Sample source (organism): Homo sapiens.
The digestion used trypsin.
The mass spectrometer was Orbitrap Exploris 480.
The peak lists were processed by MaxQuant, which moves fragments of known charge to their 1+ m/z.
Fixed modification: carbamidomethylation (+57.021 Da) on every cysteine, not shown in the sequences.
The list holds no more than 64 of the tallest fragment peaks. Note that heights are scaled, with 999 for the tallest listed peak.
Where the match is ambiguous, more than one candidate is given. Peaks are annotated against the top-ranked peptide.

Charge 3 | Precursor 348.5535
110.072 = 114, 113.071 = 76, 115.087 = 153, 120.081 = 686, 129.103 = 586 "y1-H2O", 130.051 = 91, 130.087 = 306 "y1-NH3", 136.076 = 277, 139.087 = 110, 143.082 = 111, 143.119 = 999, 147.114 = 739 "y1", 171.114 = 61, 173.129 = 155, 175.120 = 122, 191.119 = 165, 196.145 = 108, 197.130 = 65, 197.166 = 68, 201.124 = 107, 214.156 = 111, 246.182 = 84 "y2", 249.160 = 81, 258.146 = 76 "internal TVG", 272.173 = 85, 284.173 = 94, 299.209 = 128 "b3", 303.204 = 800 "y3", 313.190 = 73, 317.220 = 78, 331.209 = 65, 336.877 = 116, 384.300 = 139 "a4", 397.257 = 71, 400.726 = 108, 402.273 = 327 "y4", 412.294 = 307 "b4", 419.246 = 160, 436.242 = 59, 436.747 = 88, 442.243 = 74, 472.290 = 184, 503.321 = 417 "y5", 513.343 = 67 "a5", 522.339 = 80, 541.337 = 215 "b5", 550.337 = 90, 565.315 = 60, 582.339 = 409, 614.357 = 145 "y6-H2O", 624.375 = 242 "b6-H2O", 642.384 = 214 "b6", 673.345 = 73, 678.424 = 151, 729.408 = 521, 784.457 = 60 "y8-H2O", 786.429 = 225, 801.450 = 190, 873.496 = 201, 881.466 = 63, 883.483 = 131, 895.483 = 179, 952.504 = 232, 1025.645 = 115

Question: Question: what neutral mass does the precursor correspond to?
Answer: Neutral mass = 3 × (m/z − 1.00728) = 1042.639 Da.

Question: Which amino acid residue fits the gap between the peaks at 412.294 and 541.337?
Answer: Gap: 129.043 | Match: glutamate (E) | Residue mass: 129.043

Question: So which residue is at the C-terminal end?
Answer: That is lysine (K).

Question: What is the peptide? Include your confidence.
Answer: KIGLETVGVK
Estimated confidence: high

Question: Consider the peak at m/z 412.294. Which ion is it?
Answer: The ion observed at m/z 412.294 is b4. It represents the first 4 residues (KIGL), charge 1+.

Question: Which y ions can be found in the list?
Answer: y1, y2, y3, y4 and y5.